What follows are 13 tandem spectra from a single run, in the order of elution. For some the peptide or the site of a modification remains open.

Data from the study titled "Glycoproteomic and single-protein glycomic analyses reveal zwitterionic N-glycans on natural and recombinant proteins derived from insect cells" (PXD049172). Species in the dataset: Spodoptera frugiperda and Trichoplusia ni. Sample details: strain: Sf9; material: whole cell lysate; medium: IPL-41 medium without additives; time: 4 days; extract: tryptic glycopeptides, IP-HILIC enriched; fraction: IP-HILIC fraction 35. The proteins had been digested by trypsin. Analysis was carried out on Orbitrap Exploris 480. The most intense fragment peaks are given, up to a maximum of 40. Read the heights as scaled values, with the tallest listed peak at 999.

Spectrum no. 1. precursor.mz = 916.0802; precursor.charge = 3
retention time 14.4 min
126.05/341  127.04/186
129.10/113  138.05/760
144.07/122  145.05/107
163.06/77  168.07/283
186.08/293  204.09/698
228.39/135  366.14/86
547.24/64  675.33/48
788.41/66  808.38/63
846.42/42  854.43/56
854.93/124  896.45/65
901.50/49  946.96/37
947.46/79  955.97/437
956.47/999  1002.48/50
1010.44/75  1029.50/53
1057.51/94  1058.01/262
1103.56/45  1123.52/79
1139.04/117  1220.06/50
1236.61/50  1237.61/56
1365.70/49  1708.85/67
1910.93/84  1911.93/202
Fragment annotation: 547.24 [b5], 675.33 [b6 +K], 788.41 [b7 +L], 901.50 [b8 +L], 1103.56 [b10 +SD], 138.05 [HexNAc fragment oxonium], 144.07 [HexNAc fragment oxonium], 168.07 [HexNAc-2H2O oxonium], 186.08 [HexNAc-H2O oxonium], 204.09 [HexNAc oxonium], 366.14 [HexHexNAc oxonium], 854.43 [Y0^2], 955.97 [Y1^2], 1057.51 [Y2^2], 1910.93 [Y1]
ID: SKDTDKLLSDTN(HexNAc2Hex3Fuc1)NTR
Confidence: 90%

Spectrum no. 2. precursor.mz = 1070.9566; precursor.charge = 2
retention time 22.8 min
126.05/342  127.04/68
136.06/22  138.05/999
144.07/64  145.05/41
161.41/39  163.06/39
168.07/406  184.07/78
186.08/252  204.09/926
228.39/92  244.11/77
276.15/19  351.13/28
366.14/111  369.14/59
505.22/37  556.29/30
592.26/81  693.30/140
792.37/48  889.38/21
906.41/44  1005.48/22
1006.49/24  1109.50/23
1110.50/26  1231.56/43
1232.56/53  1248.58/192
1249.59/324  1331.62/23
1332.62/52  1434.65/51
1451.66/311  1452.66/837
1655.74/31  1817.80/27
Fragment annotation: 276.15 [y2 +EK], 505.22 [y4 +ND], 592.26 [y5 +S], 693.30 [y6 +T], 792.37 [y7 +V], 906.41 [y8 +N], 1005.48 [y9 +V], 244.11 [b2 +GW], 556.29 [b5 +VNV], 889.38 [y8-17], 138.05 [HexNAc fragment oxonium], 144.07 [HexNAc fragment oxonium], 168.07 [HexNAc-2H2O oxonium], 186.08 [HexNAc-H2O oxonium], 204.09 [HexNAc oxonium], 366.14 [HexHexNAc oxonium], 1248.58 [Y0], 1451.66 [Y1], 1006.49 [y9 M+1]
ID: GWVN(HexNAc2Hex3)VTSNDEK
Confidence: 90%

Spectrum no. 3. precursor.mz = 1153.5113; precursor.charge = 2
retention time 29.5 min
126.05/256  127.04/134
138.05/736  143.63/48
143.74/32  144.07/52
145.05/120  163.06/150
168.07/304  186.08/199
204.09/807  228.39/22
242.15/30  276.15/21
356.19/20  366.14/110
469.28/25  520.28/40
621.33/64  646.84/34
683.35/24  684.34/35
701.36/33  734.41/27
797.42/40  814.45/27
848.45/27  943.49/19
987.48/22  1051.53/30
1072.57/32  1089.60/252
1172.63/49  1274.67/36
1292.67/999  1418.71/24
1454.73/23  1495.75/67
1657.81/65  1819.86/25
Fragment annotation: 276.15 [y2 +EK], 520.28 [y4 +MI], 621.33 [y5 +T], 734.41 [y6 +L], 848.45 [y7 +N], 242.15 [b2 +IQ], 356.19 [b3 +N], 469.28 [b4 +L], 701.36 [b6 +TM], 814.45 [b7 +I], 943.49 [b8 +E], 683.35 [b6-18], 684.34 [b6-17], 797.42 [b7-17], 138.05 [HexNAc fragment oxonium], 144.07 [HexNAc fragment oxonium], 168.07 [HexNAc-2H2O oxonium], 186.08 [HexNAc-H2O oxonium], 204.09 [HexNAc oxonium], 366.14 [HexHexNAc oxonium], 646.84 [Y1^2], 1089.60 [Y0], 1292.67 [Y1], 1495.75 [Y2], 1657.81 [Y3], 1819.86 [Y4]
ID: IQN(HexNAc2Hex5)LTMIEK
Confidence: 90%

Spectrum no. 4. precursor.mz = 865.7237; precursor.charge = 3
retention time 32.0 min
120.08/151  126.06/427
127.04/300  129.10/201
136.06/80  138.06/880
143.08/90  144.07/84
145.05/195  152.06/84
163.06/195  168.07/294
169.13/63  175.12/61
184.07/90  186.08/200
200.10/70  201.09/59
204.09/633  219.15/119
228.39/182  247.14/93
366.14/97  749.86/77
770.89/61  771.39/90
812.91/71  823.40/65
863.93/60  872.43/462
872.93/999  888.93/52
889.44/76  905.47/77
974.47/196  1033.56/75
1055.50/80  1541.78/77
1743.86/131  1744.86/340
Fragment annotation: no assignments
ID: not identified

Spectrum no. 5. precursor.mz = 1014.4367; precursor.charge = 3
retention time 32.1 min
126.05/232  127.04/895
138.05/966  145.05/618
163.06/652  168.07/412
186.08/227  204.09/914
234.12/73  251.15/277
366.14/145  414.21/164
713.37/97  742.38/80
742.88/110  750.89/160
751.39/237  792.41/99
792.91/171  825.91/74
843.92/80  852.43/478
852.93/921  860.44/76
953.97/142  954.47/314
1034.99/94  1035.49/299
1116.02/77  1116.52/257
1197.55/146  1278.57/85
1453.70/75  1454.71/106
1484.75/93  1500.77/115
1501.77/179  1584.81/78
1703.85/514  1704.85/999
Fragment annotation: 713.37 [y6], 860.44 [y7 +F], 251.15 [b2 +LH], 414.21 [b3 +Y], 138.05 [HexNAc fragment oxonium], 168.07 [HexNAc-2H2O oxonium], 186.08 [HexNAc-H2O oxonium], 204.09 [HexNAc oxonium], 366.14 [HexHexNAc oxonium], 750.89 [Y0^2], 852.43 [Y1^2], 953.97 [Y2^2], 1034.99 [Y3^2], 1116.02 [Y4^2], 1500.77 [Y0], 1703.85 [Y1], 751.39 [Y0^2 M+1], 852.93 [Y1^2 M+1], 954.47 [Y2^2 M+1], 1501.77 [Y0 M+1], 1704.85 [Y1 M+1]
ID: LHYLN(HexNAc2Hex7)FSHNSIR
Confidence: 90%

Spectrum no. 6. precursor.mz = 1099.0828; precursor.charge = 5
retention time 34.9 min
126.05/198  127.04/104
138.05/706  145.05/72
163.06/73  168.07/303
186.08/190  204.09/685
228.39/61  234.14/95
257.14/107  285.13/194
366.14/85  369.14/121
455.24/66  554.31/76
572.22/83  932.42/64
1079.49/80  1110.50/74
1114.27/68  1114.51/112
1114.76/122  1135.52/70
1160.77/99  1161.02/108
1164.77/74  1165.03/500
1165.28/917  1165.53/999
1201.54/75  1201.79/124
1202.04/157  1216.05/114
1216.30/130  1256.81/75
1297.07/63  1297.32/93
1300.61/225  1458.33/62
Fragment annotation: no assignments
ID: no peptide assigned

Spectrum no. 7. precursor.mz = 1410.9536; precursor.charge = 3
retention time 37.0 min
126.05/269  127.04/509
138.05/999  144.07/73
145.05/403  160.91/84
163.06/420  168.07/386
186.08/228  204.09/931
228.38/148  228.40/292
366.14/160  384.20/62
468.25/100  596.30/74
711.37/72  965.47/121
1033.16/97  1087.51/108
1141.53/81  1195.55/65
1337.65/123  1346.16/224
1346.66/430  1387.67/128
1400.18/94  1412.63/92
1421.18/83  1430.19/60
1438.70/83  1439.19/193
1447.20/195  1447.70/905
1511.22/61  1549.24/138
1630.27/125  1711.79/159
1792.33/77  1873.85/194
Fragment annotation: no assignments
ID: no confident match

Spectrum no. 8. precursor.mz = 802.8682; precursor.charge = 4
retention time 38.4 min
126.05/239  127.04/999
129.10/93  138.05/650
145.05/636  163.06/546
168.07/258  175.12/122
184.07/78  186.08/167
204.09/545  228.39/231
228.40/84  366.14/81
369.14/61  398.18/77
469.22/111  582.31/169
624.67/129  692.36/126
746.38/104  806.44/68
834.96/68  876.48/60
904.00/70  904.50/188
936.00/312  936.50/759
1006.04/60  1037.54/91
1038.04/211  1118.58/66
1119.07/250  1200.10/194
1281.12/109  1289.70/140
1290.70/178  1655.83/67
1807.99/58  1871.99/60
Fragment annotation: 175.12 [y1 +R], 398.18 [b3 +M(ox)LH], 469.22 [b4 +A], 582.31 [b5 +L], 138.05 [HexNAc fragment oxonium], 168.07 [HexNAc-2H2O oxonium], 186.08 [HexNAc-H2O oxonium], 204.09 [HexNAc oxonium], 366.14 [HexHexNAc oxonium], 936.00 [Y1^2], 1037.54 [Y2^2], 1118.58 [Y3^2], 1038.04 [Y2^2 M+1]
ID: M(ox)LHALPHIN(HexNAc2Hex7)VTLHR
Confidence: 90%

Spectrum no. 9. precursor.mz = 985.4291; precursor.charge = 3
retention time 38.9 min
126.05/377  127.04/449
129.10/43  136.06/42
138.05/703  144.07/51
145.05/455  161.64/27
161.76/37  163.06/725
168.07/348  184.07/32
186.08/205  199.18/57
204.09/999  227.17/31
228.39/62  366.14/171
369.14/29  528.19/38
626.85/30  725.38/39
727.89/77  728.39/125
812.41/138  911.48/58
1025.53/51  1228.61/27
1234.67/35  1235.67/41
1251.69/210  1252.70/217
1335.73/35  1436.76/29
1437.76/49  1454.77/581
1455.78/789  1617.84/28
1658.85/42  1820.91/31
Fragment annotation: 725.38 [y6], 812.41 [y7 +S], 911.48 [y8 +V], 1025.53 [y9 +N], 227.17 [b2 +LL], 728.39 [b7], 129.10 [y1-18], 199.18 [a2], 138.05 [HexNAc fragment oxonium], 144.07 [HexNAc fragment oxonium], 168.07 [HexNAc-2H2O oxonium], 186.08 [HexNAc-H2O oxonium], 204.09 [HexNAc oxonium], 366.14 [HexHexNAc oxonium], 528.19 [Hex2HexNAc oxonium], 727.89 [Y1^2], 1251.69 [Y0], 1454.77 [Y1], 1252.70 [Y0 M+1], 1455.78 [Y1 M+1]
ID: LLN(HexNAc2Hex8)VSSNYLTK
Confidence: 90%

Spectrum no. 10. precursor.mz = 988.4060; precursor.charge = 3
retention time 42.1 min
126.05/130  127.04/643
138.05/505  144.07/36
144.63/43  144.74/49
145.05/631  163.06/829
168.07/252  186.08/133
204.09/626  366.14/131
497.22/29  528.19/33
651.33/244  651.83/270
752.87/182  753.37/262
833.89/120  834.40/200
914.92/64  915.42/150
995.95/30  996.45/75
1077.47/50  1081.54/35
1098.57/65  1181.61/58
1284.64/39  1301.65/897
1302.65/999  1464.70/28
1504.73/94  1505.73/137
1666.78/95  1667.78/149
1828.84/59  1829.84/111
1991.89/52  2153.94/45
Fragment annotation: no assignments
ID: unassigned

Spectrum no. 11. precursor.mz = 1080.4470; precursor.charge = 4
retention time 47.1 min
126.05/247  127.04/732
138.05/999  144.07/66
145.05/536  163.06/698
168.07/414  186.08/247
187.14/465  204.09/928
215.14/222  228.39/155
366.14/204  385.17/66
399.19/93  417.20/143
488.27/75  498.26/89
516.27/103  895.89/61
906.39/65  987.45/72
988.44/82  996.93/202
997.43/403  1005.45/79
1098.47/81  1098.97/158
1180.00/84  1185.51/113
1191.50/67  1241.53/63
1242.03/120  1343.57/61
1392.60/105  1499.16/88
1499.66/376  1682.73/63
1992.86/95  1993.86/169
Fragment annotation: no assignments
ID: not identified

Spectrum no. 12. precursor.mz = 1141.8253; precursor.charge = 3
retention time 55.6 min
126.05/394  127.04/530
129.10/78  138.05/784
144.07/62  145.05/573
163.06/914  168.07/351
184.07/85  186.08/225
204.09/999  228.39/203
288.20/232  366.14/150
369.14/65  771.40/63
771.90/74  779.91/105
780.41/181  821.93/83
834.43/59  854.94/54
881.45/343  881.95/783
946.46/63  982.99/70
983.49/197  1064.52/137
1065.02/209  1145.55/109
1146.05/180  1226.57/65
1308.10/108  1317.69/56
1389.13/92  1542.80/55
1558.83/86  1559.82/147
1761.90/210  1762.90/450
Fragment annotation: no assignments
ID: no reliable match

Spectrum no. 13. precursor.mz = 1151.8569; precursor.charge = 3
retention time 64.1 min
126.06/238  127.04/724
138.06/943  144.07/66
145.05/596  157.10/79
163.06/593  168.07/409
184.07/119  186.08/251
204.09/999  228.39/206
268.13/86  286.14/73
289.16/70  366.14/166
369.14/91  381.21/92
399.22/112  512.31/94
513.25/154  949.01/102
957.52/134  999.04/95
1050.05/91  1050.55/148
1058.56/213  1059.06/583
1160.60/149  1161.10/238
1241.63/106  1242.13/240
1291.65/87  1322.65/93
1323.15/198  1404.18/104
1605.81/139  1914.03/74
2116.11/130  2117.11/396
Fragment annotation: no assignments
ID: unassigned